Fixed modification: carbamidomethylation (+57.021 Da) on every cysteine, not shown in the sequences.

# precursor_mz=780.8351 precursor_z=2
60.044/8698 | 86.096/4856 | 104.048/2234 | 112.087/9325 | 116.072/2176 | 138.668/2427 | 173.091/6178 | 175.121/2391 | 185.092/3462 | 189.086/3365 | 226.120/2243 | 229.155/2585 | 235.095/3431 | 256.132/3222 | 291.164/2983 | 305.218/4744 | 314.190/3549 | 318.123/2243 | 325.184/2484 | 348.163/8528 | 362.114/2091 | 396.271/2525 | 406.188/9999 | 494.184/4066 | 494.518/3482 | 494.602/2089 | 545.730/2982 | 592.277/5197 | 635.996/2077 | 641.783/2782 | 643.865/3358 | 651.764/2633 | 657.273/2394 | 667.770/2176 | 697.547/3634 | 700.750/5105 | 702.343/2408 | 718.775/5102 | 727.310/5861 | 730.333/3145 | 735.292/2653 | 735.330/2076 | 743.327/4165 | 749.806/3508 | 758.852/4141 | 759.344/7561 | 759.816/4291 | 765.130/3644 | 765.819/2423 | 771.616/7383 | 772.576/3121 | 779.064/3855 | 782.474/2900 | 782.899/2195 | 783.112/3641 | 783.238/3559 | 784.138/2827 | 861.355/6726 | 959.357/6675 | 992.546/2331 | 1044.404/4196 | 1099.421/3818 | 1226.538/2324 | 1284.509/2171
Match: no reliable match

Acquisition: Digestion: trypsin. These are CID spectra.